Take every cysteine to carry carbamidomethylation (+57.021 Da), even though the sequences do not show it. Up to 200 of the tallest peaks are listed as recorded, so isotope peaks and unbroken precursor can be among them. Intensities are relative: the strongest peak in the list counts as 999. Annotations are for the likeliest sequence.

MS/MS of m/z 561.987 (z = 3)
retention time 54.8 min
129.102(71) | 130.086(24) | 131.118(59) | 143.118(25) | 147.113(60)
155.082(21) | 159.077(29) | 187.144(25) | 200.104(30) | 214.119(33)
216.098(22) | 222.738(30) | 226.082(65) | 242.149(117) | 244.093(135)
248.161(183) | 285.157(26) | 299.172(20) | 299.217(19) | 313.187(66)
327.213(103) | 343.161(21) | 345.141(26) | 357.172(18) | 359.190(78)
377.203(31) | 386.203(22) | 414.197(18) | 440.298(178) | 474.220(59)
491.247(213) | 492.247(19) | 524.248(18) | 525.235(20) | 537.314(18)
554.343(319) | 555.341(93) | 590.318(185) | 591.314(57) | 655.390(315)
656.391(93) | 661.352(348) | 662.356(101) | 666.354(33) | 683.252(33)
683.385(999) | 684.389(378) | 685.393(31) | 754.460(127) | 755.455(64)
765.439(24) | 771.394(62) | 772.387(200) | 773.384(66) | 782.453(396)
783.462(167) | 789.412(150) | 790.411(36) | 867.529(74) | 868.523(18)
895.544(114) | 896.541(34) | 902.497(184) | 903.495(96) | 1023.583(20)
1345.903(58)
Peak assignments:
* 129.102 = y1-H2O
* 130.086 = y1-NH3
* 147.113 = y1
* 200.104 = int. QA
* 214.119 = int. VN
* 216.098 = int. NE-CO
* 226.082 = int. NE-H2O
* 242.149 = int. LQ
* 244.093 = int. NE
* 248.161 = y2
* 285.157 = int. AVN
* 299.172 = int. QAV
* 299.217 = a3
* 313.187 = int. LQA
* 327.213 = b3
* 343.161 = int. NEV
* 345.141 = int. NET
* 359.190 = y3-H2O
* 377.203 = y3
* 386.203 = y7-H2O++
* 414.197 = int. AVNE
* 440.298 = b4
* 474.220 = y4-NH3
* 491.247 = y4
* 492.247 = y4 M+1
* 537.314 = b5-NH3
* 554.343 = b5
* 555.341 = b5 M+1
* 590.318 = y5
* 655.390 = a6
* 656.391 = a6 M+1
* 661.352 = y6
* 662.356 = y6 M+1
* 666.354 = b6-NH3
* 683.385 = b6
* 684.389 = b6 M+1
* 685.393 = b6 M+2
* 754.460 = a7
* 771.394 = y7-H2O
* 772.387 = y7-NH3
* 773.384 = y7-NH3 M+1
* 782.453 = b7
* 783.462 = b7 M+1
* 789.412 = y7
* 790.411 = y7 M+1
* 895.544 = b8
* 896.541 = b8 M+1
* 902.497 = y8
* 903.495 = y8 M+1
Plausible peptides:
#1 RGLLNEVLQAVNETK: 99%
PTMs: none
Formula: C72H126N22O24
Theoretical neutral mass: 1682.9315 Da
Explained intensity: 91%
Bonds covered: 12 of 14
Organism: Bacillus subtilis
Neutral mass: 1682.939 Da

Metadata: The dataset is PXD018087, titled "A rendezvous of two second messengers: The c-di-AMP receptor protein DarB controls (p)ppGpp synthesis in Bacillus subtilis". Sample from Bacillus subtilis subsp. subtilis str. 168. Pull-down eluates separated by SDS-PAGE; gel bands in-gel trypsin digested, C18 StageTip cleanup; nano-RSLC on Acclaim PepMap C18 50 cm column; Q Exactive HF or LTQ Orbitrap Velos, data-dependent top10 HCD. The sample: strain: 168; material: affinity pull-down eluate; extract: SDS-PAGE gel band, in-gel trypsin digest. Digested with trypsin. Precursors were fragmented using HCD.